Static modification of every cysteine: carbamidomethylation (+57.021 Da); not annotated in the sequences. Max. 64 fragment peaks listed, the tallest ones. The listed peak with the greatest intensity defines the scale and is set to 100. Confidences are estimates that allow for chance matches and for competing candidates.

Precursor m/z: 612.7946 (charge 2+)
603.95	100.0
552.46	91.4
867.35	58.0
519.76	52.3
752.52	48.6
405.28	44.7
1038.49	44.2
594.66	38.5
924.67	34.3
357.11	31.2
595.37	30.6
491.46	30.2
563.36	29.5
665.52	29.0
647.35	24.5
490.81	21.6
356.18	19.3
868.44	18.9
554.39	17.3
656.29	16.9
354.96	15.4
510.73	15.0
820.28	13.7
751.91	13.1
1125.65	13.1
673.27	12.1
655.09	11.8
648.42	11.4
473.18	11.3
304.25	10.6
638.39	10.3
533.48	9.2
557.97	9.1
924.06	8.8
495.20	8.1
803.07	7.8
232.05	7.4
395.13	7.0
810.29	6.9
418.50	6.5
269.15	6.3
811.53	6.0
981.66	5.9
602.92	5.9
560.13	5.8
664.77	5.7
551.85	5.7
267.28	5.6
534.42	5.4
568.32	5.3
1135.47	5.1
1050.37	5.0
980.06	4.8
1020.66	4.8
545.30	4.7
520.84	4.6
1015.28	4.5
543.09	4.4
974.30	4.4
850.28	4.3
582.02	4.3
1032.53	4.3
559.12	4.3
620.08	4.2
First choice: VSNGDSIFTER
Confidence: confident, 99%
Mods: none | Chemical formula: C51H81N15O20 | Calculated mass: 1223.5782 Da | Error: -2.9 ppm | Bond coverage: 10 of 10 | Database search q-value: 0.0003 | From protein: Large ribosomal subunit protein bL21m (Os05g0557800, Q0DG17)
Matched peaks: 304.25: y(2) | 405.28: y(3) | 473.18: b(5) | 519.76: y(9) 2+ | 552.46: y(4) | 554.39: y(10)-H2O 2+ | 560.13: b(6) | 563.36: y(10) 2+ | 603.95: parent-H2O 2+ | 647.35: y(5)-H2O | 648.42: y(5)-H2O isotope | 656.29: b(7)-NH3 | 665.52: y(5) | 673.27: b(7) | 752.52: y(6) | 820.28: b(8) | 867.35: y(7) | 868.44: y(7) isotope | 924.67: y(8) | 1020.66: y(9)-H2O | 1032.53: b(10)-H2O | 1038.49: y(9) | 1050.37: b(10) | 1125.65: y(10)

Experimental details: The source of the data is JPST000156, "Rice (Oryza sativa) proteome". Species of origin: Oryza sativa. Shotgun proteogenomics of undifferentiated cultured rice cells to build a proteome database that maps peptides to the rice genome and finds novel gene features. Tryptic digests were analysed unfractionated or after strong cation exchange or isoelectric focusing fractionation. Sample conditions: material: undifferentiated cultured cells; extract: tryptic digest; fraction: IEF fraction 1. Peptides were generated by digestion with trypsin. Instrument used: LTQ Orbitrap. MS2 resolution: low (0.5 m/z tolerance).